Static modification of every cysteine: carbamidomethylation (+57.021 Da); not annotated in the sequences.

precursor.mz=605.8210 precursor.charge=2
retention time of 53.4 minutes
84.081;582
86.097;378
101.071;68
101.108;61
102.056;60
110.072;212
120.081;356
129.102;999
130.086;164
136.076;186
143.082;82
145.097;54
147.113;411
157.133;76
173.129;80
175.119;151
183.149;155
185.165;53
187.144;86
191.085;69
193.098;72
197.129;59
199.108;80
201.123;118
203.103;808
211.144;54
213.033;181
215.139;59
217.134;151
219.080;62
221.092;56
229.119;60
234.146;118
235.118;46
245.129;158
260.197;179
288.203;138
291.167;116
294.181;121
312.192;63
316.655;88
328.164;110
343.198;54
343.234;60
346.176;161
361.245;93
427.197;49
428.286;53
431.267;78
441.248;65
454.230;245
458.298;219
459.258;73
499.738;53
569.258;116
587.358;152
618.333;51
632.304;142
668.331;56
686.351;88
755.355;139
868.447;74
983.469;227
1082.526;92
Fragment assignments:
  84.081 imm(K-NH3)
  86.097 imm(L/I)
  101.108 a1
  129.102 y1-H2O
  130.086 y1-NH3
  136.076 imm(Y)
  147.113 y1
  211.144 b2-NH3
  234.146 y2
  291.167 y3
  343.198 b3
  454.230 y4
  569.258 y5
  668.331 y6
  755.355 y7
  868.447 y8
  983.469 y9
Peptide call: KVDISVDYGSK - almost certain
PTMs: none; Molecular formula: C53H87N13O19; Calculated monoisotopic mass: 1209.6241 Da; Precursor error: +2.7 ppm; Intensity explained: 42%; Source protein: La-related protein 1 (larp-1, D5MCN2); Location: 264-274; Species: Caenorhabditis elegans

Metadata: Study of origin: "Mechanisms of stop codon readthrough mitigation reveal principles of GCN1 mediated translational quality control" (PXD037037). Organisms in this study: Caenorhabditis elegans and Homo sapiens. Proteins were subjected to digestion with trypsin. MS/MS on Q Exactive HF, fragmentation by HCD.